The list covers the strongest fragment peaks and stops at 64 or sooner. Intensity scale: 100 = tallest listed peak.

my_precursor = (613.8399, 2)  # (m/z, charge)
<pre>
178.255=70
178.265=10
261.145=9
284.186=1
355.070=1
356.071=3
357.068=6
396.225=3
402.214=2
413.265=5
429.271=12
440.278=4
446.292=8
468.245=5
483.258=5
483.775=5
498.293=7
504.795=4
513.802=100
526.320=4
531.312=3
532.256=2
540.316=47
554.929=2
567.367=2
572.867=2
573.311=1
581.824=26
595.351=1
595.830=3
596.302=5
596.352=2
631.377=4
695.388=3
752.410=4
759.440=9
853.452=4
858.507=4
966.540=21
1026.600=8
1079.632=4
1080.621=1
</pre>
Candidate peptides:
  AEPAVQRTLLE: 0.99
Monoisotopic mass: 1225.6667 Da
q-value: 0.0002
From protein: CD99 antigen (CD99, P14209)
Order not shown by the fragments: A1-E2, P3-A4
Peak labels: 513.802 = y_9^2+, 540.316 = b_10^2+, 966.540 = b_9, 759.440 = y_6, 261.145 = y_2, 1026.600 = y_9, 483.775 = b_9^2+, 468.245 = b_5, 596.302 = b_6, 752.410 = b_7, 853.452 = b_8, 1079.632 = b_10, 631.377 = y_5, 504.795 = y_9-H2O^2+, 858.507 = y_7, 531.312 = b_10-H2O^2+, 396.225 = internal-PAVQ

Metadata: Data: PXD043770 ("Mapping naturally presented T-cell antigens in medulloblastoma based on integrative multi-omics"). The sample derives from Homo sapiens. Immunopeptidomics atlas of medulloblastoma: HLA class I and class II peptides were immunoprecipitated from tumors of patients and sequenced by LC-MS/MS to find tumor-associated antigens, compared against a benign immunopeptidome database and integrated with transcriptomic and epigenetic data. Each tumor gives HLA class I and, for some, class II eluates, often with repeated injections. Recorded for this sample: material: brain tumor tissue; clinical group: medulloblastoma; extract: HLA class I immunoprecipitation (W6/32). Protease digestion: not performed. Data were collected with CID fragmentation on Orbitrap Fusion Lumos.